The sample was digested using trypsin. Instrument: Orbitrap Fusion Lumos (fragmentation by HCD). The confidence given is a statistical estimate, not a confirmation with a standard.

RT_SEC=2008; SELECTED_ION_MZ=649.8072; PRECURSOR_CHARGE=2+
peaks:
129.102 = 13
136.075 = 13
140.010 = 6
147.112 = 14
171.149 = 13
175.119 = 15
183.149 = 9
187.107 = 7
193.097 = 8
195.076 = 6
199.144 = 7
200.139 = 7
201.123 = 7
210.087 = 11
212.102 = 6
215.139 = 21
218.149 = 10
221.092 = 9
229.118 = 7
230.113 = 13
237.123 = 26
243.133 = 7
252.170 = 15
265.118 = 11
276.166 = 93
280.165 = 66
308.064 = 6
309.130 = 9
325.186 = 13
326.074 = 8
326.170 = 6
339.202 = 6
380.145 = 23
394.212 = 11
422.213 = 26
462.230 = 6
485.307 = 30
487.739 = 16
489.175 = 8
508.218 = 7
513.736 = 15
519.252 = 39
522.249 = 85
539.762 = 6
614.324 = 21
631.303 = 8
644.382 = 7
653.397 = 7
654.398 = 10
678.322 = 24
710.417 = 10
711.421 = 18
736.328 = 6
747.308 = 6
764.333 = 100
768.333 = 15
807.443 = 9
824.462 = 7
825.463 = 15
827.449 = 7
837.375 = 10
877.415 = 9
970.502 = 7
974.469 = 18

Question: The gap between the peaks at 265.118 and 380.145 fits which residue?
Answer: Observed 115.027, residue mass 115.027, matched to aspartate (D).

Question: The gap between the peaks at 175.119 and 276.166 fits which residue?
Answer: The spacing of 101.047 matches threonine (T), whose residue mass is 101.048.

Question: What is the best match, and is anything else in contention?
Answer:
  TYDLQPTM[Oxidation]GTR	0.95

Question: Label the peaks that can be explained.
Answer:
y2	276.166
a2	237.123
y6	678.322
b3	380.145
y6-64	614.324
y1	175.119
imm(Y)	136.075
b2	265.118

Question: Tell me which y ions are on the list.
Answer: y1, y2 and y6.